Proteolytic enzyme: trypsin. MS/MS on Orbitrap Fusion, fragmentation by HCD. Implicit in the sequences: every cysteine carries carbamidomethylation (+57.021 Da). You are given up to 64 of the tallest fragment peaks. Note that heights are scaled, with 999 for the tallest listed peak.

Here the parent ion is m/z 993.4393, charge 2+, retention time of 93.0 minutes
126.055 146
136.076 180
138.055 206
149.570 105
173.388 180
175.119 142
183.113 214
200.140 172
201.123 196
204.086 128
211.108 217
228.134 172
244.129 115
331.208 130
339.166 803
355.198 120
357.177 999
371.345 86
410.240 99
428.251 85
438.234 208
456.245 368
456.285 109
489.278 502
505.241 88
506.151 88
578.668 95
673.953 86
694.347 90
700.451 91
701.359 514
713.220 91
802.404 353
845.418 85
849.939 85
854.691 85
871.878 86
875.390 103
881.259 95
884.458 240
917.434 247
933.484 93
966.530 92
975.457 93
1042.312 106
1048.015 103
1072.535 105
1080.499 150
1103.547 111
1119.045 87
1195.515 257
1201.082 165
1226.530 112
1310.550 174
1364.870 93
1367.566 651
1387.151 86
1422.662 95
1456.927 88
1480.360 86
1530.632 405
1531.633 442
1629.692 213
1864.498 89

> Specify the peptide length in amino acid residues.
18 residues.

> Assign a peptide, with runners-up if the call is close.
{"EVQVYGDDYDTPDGTGVR": "99%"}

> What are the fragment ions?
175.119 = y1+, 331.208 = y3+, 489.278 = y5+, 701.359 = y7+, 802.404 = y8+, 917.434 = y9+, 1080.499 = y10+, 1195.515 = y11+, 1310.550 = y12+, 1367.566 = y13+, 1530.632 = y14+, 1629.692 = y15+, 357.177 = b3+, 456.245 = b4+, 211.108 = b2-H2O+, 339.166 = b3-H2O+, 438.234 = b4-H2O+, 201.123 = a2+, 428.251 = a4+, 200.140 = int(VQ-CO), 228.134 = int(VQ), 136.076 = immonium Y, 1531.633 = y14+ iso1

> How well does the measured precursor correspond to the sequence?
The calculated m/z comes out at 993.4398, for an error of -0.5 ppm.

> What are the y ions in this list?
y1, y3, y5, y7, y8, y9, y10, y11, y12, y13, y14 and y15.

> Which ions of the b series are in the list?
b3 and b4.

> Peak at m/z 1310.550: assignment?
m/z 1310.550 is due to y12+, that is, the last 12 residues (DDYDTPDGTGVR), charge 1+.